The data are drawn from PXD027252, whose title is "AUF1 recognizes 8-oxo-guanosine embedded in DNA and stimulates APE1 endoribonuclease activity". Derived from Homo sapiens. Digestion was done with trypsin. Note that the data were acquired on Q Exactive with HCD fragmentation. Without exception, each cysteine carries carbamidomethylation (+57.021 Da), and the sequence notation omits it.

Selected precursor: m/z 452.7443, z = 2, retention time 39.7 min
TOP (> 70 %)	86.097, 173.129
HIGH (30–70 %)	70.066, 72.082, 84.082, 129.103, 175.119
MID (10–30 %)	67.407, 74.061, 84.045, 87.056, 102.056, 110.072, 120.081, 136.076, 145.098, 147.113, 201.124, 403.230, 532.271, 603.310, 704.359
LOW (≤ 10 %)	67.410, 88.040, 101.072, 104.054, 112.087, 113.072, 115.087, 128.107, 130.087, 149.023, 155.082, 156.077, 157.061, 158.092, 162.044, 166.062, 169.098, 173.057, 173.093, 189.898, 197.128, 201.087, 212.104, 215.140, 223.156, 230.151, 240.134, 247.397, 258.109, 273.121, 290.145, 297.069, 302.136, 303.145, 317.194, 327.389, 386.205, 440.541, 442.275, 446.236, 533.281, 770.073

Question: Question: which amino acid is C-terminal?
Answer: R, that is, arginine.

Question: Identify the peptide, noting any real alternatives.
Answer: SLTAEIDR
Conf.: 99%

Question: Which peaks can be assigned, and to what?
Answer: y1 175.119 | y2 290.145 | y3 403.230 | y4 532.271 | y5 603.310 | y6 704.359 | b2 201.124 | y1-NH3 158.092 | y2-NH3 273.121 | y3-NH3 386.205 | a2 173.129 | int TA-CO 145.098 | int TA-H2O 155.082 | int TA 173.093 | int LT-H2O 197.128 | int AE 201.087 | int LT 215.140 | int TAE 302.136 | Imm-T 74.061 | Imm-E-H2O 84.045 | Imm-L/I 86.097 | Imm-D 88.040 | Imm-E 102.056 | Imm-R-NH3 112.087

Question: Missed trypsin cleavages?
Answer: The peptide contains none.

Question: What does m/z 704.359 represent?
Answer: The ion observed at m/z 704.359 is y6. It represents the last 6 residues (TAEIDR), charge 1+.

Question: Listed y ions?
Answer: y1, y2, y3, y4, y5 and y6.

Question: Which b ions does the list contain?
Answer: b2.